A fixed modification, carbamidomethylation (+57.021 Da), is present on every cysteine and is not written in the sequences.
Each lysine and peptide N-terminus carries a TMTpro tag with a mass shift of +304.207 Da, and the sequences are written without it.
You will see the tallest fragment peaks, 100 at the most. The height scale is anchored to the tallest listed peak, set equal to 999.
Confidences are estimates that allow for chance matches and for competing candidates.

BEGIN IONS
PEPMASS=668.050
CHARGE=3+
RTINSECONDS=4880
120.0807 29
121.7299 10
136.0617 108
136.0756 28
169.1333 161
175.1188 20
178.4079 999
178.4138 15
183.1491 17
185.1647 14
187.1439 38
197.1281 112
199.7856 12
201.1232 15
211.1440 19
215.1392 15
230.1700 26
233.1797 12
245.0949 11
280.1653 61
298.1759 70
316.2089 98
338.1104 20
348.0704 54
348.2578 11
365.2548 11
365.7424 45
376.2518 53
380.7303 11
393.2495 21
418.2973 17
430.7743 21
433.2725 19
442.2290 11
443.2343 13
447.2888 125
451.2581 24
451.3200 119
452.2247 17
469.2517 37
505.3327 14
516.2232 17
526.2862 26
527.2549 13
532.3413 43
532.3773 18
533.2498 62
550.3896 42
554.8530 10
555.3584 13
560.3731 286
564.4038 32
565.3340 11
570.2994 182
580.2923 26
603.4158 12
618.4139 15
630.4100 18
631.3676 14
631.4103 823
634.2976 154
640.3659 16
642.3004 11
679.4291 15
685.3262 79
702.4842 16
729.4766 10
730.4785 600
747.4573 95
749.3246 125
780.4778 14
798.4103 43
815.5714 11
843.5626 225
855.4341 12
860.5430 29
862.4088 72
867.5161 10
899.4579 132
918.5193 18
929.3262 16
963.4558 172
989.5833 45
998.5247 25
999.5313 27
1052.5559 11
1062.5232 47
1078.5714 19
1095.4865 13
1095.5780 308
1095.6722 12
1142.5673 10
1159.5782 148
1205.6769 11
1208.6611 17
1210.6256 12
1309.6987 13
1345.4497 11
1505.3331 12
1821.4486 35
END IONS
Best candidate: AAIAVLPVTLDTPM[Oxidation]NR
Probability: 0.98
Modified residues: oxidation on M14; Elemental formula: C82[13C]7H153N21[15N]2O26S; Calculated mass: 2001.1253 Da; Matched intensity: 65%; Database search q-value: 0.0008; Measured neutral mass: 2001.128 Da; Specificity: one end was not made by the enzyme; Order not shown by the fragments: P13-N15
Identified fragments:
* 169.1333 = internal PV-CO
* 175.1188 = y1
* 183.1491 = internal LP-CO
* 187.1439 = internal TL-CO
* 197.1281 = internal PV
* 201.1232 = internal VT
* 211.1440 = internal LP
* 215.1392 = internal TL
* 245.0949 = internal PM[Oxidation]
* 280.1653 = internal PVT-H2O
* 298.1759 = internal PVT
* 348.2578 = a1
* 376.2518 = b1
* 447.2888 = b2
* 469.2517 = y4-CH4SO
* 516.2232 = y4-NH3
* 526.2862 = internal PVTLD
* 532.3773 = a3
* 533.2498 = y4
* 560.3731 = b3
* 570.2994 = y5-CH4SO
* 580.2923 = y10++
* 603.4158 = a4
* 631.4103 = b4
* 634.2976 = y5
* 685.3262 = y6-CH4SO
* 702.4842 = a5
* 730.4785 = b5
* 749.3246 = y6
* 798.4103 = y7-CH4SO
* 815.5714 = a6
* 843.5626 = b6
* 862.4088 = y7
* 899.4579 = y8-CH4SO
* 963.4558 = y8
* 998.5247 = y9-CH4SO
* 999.5313 = y9-CH4SO isotope
* 1062.5232 = y9
* 1095.5780 = y10-CH4SO
* 1159.5782 = y10
* 1208.6611 = y11-CH4SO

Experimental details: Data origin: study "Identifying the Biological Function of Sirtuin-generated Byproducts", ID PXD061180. Organism(s): Homo sapiens. Protease: trypsin. Spectra were acquired by HCD fragmentation; the instrument was Orbitrap Fusion Lumos.